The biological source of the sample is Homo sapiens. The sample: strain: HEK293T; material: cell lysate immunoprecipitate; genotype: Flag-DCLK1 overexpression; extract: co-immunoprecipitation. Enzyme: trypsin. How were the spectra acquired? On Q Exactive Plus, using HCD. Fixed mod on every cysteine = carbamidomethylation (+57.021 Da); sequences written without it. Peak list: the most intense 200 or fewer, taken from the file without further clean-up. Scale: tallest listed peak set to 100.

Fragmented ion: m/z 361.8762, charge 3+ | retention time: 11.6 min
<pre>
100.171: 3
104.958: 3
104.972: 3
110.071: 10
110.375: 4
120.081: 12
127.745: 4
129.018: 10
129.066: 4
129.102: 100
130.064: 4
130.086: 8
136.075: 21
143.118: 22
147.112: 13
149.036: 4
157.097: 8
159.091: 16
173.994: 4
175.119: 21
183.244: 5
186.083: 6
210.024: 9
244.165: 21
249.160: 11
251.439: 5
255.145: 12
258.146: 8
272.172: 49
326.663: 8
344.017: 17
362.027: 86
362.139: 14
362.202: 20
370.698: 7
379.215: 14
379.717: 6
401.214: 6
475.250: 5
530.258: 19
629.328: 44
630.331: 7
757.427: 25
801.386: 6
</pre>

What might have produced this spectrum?
GVAVKVEEPR - 0.99

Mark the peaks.
a2+ = 129.10; y2+ = 272.17; y5+ = 629.33; y6+ = 757.43; y1+ = 175.12; y4+ = 530.26; y6++ = 379.22; y2-NH3+ = 255.15; b2+ = 157.10; y5+ iso1 = 630.33; y6-NH3++ = 370.70; y3+ = 401.21; y6++ iso1 = 379.72

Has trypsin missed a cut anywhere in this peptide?
Missed sites: 1, after K5.

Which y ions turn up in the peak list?
y1, y2, y3, y4, y5 and y6.